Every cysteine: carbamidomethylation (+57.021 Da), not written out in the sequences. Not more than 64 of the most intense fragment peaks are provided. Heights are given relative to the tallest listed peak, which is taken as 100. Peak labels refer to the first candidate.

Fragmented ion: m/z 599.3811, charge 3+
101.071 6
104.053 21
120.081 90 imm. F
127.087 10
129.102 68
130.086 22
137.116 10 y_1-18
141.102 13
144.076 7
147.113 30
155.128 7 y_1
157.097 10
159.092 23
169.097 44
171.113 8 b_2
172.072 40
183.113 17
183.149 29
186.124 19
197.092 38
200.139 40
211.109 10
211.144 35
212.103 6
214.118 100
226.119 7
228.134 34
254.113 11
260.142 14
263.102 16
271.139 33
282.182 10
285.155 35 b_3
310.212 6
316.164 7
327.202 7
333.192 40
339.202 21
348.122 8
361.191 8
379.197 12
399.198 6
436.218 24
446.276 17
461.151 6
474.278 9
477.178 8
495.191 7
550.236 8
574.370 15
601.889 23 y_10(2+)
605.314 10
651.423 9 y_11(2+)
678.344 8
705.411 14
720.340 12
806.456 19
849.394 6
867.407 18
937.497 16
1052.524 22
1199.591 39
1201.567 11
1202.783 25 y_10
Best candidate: LGNPIVPLNIR[Label:13C(6)15N(4)]LFLAK[Label:13C(6)15N(2)]
Match confidence: outside chance, 30%
Neutral mass: 1795.121 Da

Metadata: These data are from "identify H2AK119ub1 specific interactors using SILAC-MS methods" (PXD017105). Source species: Homo sapiens. Sample details: strain: HEK293T; material: nuclear extract pull-down; extract: mononucleosome pull-down, in-gel digest; bait: H2AK119ub1 mononucleosome and unmodified H2A mononucleosome mixed. The proteins had been digested by trypsin. Instrument: Q Exactive, HCD.